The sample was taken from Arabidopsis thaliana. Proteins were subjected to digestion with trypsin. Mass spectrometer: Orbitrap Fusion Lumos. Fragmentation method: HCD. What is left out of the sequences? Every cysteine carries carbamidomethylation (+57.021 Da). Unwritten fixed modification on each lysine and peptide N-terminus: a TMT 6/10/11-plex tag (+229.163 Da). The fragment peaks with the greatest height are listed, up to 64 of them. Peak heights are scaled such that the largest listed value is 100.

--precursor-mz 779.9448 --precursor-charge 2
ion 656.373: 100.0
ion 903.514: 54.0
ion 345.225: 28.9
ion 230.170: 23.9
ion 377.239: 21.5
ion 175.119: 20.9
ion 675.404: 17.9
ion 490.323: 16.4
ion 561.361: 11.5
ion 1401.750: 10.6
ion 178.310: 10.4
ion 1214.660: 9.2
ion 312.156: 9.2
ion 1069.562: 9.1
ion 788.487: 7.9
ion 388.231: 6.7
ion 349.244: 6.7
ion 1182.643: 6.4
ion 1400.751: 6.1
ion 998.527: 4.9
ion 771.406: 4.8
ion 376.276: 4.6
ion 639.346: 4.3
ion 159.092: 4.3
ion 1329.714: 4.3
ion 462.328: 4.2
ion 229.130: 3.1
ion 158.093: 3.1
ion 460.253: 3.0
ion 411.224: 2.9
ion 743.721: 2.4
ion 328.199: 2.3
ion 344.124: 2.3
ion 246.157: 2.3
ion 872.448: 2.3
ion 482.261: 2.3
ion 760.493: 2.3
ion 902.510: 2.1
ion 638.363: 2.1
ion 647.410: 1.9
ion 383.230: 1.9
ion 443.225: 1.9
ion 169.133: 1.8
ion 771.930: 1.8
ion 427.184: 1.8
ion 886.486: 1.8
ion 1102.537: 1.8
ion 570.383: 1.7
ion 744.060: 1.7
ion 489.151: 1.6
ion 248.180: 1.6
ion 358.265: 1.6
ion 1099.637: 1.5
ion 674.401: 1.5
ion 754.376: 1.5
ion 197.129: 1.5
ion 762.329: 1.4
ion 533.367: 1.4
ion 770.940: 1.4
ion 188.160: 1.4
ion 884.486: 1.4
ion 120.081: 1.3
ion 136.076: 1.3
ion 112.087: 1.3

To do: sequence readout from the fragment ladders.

The 2+ precursor ion, m/z 779.9448, has neutral mass 1557.875 Da.

y fragments, read from the C-terminus, starting with one water and one proton (19.018):
y1 175.119: +156.101 = R
y2 246.157: +71.038 = A
y3 345.225: +99.068 = V
y4 460.253: +115.028 = D
y6 656.373: +196.120 = a gap that could be P + V
y7 771.406: +115.033 = D
y8 884.486: +113.080 = L/I
y9 998.527: +114.041 = N
y10 1069.562: +71.035 = A
y11 1182.643: +113.081 = L/I
Mass difference, last y ion to MH+: 376.24 = F with the terminal +229.16

b fragments, read from the N-terminus, starting with one proton (1.007):
b1 377.239: +376.232 = F with the terminal +229.16
b2 490.323: +113.084 = L/I
b3 561.361: +71.038 = A
b4 675.404: +114.043 = N
b5 788.487: +113.083 = L/I
b6 903.514: +115.027 = D
b8 1099.637: +196.123 = a gap that could be P + V
b9 1214.660: +115.023 = D
Between the last b ion and the whole peptide (MH+ - H2O): 326.21 = residues not identified by this step

What the steps support is FLANLD{196.123}DVAR; they leave the rest open. L = Leu or Ile.

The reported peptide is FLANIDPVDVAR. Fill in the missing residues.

PV accounts for the 196.123 gap (calc. 196.121).
Whole peptide: calculated 1557.872 Da, measured 1557.875.

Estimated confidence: 0.99
Interpreted peaks: 175.119 = y1, 246.157 = y2, 345.225 = y3, 460.253 = y4, 656.373 = y6, 771.406 = y7, 884.486 = y8, 998.527 = y9, 1069.562 = y10, 1182.643 = y11, 377.239 = b1, 490.323 = b2, 561.361 = b3, 675.404 = b4, 788.487 = b5, 903.514 = b6, 1099.637 = b8, 1214.660 = b9, 158.093 = y1-NH3, 229.130 = y2-NH3, 328.199 = y3-NH3, 443.225 = y4-NH3, 638.363 = y6-H2O, 639.346 = y6-NH3, 754.376 = y7-NH3, 886.486 = b6-NH3, 349.244 = a1, 462.328 = a2, 533.367 = a3, 647.410 = a4, 760.493 = a5, 770.940 = precursor-H2O++, 169.133 = PV-CO internal, 197.129 = PV internal, 312.156 = DPV internal, 411.224 = PVDV internal, 427.184 = DPVD internal, 482.261 = PVDVA internal, 112.087 = R-NH3 immonium, 120.081 = F immonium, 230.170 = cleaved tag